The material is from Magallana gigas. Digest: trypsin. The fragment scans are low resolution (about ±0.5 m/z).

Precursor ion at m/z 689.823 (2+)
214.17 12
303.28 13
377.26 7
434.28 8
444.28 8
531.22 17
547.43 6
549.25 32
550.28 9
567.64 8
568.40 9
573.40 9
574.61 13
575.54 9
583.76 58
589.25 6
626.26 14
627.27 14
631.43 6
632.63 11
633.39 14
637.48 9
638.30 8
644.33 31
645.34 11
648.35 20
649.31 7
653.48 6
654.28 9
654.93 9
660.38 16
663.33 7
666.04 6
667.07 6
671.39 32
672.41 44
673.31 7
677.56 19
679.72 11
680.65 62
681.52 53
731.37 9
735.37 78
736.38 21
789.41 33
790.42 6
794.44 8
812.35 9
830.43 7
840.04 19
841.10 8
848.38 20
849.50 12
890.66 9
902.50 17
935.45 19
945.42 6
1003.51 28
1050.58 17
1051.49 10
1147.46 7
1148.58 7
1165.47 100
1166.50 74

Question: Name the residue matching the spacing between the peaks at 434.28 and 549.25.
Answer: The spacing of 114.97 matches aspartate (D), whose residue mass is 115.03.

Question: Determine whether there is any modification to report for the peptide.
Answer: No reportable modification.

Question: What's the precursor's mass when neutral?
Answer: 1377.631 Da, where the mass equals 2 times (m/z − 1.00728).

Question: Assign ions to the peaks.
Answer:
  1165.47 y11
  735.37 y7
  1166.50 y11 isotope
  680.65 parent-H2O++
  583.76 y11++
  549.25 y5
  644.33 b6
  736.38 y7 isotope
  848.38 y8
  648.35 y6
  935.45 y9
  1050.58 y10
  531.22 b5
  627.27 b6-NH3
  626.26 b6-H2O
  214.17 b2
  849.50 y8 isotope
  645.34 b6 isotope
  1051.49 y10 isotope
  812.35 b8-H2O
  550.28 y5 isotope
  731.37 b7
  444.28 b4
  434.28 y4
  649.31 y6 isotope
  1147.46 y11-H2O
  945.42 b9
  631.43 y6-NH3

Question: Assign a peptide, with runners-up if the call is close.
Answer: {"NVDDSLSVDEASK": "very strong"}

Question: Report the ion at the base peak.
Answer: The peak at m/z 1165.47 is assigned to y11, which represents the last 11 residues (DDSLSVDEASK), charge 1+.